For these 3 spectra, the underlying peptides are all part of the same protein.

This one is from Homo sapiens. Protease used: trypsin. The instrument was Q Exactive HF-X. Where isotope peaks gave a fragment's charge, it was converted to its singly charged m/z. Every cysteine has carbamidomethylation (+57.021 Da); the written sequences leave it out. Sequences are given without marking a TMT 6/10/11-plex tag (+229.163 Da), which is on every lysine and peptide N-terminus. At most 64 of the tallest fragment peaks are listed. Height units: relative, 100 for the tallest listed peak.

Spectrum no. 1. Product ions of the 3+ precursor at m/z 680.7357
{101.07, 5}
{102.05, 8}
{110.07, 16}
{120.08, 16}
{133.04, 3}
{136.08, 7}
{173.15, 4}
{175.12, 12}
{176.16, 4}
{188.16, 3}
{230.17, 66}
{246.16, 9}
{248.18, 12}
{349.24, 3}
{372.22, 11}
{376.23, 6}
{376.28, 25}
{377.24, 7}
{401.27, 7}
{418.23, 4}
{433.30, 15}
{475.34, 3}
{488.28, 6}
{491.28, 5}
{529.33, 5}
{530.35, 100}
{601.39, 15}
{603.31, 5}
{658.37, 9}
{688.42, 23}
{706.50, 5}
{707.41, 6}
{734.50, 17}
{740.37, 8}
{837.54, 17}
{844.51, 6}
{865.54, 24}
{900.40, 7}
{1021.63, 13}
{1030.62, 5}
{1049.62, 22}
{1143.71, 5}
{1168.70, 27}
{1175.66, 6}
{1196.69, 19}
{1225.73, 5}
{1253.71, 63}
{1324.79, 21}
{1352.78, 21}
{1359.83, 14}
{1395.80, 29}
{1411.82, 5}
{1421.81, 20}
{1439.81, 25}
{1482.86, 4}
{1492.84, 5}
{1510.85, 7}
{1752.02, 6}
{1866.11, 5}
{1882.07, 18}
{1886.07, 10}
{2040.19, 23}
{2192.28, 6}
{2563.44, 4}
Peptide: FKMPSFGVSAPGK
Match probability: 99%
Peaks accounted for: 530.35 -> y3 | 230.17 -> whole tag | 1253.71 -> b7 | 1168.70 -> a6 | 376.28 -> y1 | 1439.81 -> b9 | 865.54 -> b3 | 2040.19 -> precursor | 688.42 -> y5 | 1049.62 -> b5 | 1324.79 -> a8 | 1352.78 -> b8 | 1421.81 -> b9-H2O | 1196.69 -> b6 | 837.54 -> a3 | 734.50 -> b2 | 120.08 -> F immonium | 433.30 -> y2 | 601.39 -> y4 | 1021.63 -> a5 | 377.24 -> b1 | 1510.85 -> b10 | 844.51 -> y7 | 1175.66 -> y10 | 706.50 -> a2 | 1492.84 -> b10-H2O | 1225.73 -> a7 | 1411.82 -> a9 | 1482.86 -> a10 | 349.24 -> a1

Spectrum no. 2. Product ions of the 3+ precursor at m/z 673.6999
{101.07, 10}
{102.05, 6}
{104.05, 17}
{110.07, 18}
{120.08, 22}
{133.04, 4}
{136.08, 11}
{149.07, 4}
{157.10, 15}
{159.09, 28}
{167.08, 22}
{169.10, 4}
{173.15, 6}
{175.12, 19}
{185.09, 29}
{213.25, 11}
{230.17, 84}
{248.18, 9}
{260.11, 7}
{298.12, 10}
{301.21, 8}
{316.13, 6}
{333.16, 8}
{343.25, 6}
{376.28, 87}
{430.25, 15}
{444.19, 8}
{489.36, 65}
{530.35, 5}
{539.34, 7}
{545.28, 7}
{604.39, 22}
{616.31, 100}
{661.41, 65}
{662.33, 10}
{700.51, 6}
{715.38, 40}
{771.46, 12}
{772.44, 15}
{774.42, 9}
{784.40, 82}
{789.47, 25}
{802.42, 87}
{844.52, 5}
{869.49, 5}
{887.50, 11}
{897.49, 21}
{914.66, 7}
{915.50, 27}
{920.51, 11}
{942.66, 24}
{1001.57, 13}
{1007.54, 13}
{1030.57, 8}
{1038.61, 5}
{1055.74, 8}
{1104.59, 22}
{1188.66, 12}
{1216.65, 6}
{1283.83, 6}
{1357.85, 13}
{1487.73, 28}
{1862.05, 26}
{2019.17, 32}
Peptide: AEADVSLPSMQGDLK
Match probability: 99%
Peaks accounted for: 616.31 -> b4 | 802.42 -> b6 | 376.28 -> y1 | 230.17 -> whole tag | 784.40 -> b6-H2O | 661.41 -> y4 | 489.36 -> y2 | 715.38 -> b5 | 185.09 -> int(PS) | 915.50 -> b7 | 789.47 -> y5 | 1104.59 -> y8 | 167.08 -> int(PS-H2O) | 604.39 -> y3 | 897.49 -> b7-H2O | 104.05 -> M immonium | 772.44 -> y5-NH3 | 430.25 -> b2 | 157.10 -> int(PS-CO) | 1007.54 -> y7 | 771.46 -> y5-H2O | 920.51 -> y6 | 887.50 -> a7 | 101.07 -> Q immonium | 298.12 -> int(PSM-H2O) | 774.42 -> a6 | 301.21 -> b1 | 444.19 -> int(PSMQ) | 260.11 -> int(MQ) | 102.05 -> E immonium | 316.13 -> int(PSM)

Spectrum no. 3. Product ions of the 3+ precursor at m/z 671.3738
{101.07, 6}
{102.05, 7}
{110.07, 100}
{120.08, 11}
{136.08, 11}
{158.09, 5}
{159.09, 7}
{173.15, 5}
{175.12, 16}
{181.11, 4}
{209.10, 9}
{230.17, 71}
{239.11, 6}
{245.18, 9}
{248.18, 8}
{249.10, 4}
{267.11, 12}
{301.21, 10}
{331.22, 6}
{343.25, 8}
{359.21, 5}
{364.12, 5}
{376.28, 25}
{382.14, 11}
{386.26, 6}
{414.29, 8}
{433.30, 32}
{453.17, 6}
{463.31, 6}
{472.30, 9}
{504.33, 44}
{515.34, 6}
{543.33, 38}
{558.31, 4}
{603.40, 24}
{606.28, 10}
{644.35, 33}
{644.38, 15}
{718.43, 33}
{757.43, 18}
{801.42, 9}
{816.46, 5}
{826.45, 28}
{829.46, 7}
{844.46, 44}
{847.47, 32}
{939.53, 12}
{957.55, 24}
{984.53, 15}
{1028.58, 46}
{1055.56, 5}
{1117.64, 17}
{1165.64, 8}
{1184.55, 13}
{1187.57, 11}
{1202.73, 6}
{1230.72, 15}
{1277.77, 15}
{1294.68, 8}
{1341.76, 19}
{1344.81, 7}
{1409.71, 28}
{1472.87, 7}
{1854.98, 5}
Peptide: LEGDLSLAHEDVAGK
Match probability: 99%
Peaks accounted for: 110.07 -> H immonium | 230.17 -> whole tag | 1028.58 -> b8 | 844.46 -> b6 | 504.33 -> y3 | 644.35 -> b4 | 718.43 -> y5 | 433.30 -> y2 | 847.47 -> y6 | 1409.71 -> b11 | 826.45 -> b6-H2O | 376.28 -> y1 | 957.55 -> b7 | 603.40 -> y4 | 757.43 -> b5 | 984.53 -> y7 | 267.11 -> int(HE) | 939.53 -> b7-H2O | 382.14 -> int(HED) | 209.10 -> int(AH) | 472.30 -> b2 | 1165.64 -> b9 | 1294.68 -> b10 | 343.25 -> b1 | 102.05 -> E immonium | 829.46 -> y6-H2O | 239.11 -> int(HE-CO) | 453.17 -> int(AHED) | 816.46 -> a6 | 1055.56 -> y8 | 364.12 -> int(HED-H2O) | 181.11 -> int(AH-CO) | 249.10 -> int(HE-H2O)

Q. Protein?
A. Protein AHNAK2 (AHNAK2, Q8IVF2).